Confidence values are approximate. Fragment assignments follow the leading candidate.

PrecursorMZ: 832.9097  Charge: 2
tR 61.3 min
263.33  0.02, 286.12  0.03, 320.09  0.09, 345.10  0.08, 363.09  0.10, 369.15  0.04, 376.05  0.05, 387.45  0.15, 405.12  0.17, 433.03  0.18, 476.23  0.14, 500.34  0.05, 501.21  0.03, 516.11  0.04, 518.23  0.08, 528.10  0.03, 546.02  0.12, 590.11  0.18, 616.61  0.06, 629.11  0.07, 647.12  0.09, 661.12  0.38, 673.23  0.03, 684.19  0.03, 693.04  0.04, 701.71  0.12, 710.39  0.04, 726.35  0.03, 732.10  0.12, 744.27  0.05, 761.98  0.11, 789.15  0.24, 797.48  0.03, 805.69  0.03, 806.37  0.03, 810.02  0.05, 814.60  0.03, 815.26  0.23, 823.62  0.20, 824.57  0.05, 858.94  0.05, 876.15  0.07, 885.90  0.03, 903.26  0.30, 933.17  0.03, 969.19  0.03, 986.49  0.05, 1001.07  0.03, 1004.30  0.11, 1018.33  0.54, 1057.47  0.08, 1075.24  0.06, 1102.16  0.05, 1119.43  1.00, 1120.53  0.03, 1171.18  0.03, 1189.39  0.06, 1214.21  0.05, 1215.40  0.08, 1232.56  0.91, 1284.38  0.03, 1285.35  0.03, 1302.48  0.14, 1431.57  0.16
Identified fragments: {"363.09": "y3", "476.23": "y4", "590.11": "y5", "661.12": "y6", "732.10": "y7", "789.15": "y8", "903.26": "y9", "1018.33": "y10", "1119.43": "y11", "1232.56": "y12", "616.61": "y12++", "673.23": "y13++", "701.71": "y14++", "320.09": "b3", "433.03": "b4", "546.02": "b5", "647.12": "b6", "761.98": "b7", "876.15": "b8", "933.17": "b9", "1004.30": "b10", "1075.24": "b11", "1189.39": "b12", "1302.48": "b13", "1431.57": "b14", "345.10": "y3-H2O", "1215.40": "y12-NH3", "528.10": "b5-H2O", "629.11": "b6-H2O", "744.27": "b7-H2O", "986.49": "b10-H2O", "1057.47": "b11-H2O", "1284.38": "b13-H2O", "405.12": "a4", "518.23": "a5", "823.62": "prec-H2O++", "1120.53": "y11 13C"}
Top candidate: FDGILTDNGAANLESK
Match confidence: 0.99
Alternatives: none close
Theoretical neutral mass: 1663.8053 Da
Mass error: -0.3 ppm
Share of listed intensity explained: 83%
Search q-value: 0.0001

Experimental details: Proteins were cut into peptides with trypsin. Note that the data were acquired on Orbitrap Fusion Lumos with CID fragmentation. Fragment tolerance: 0.5 m/z.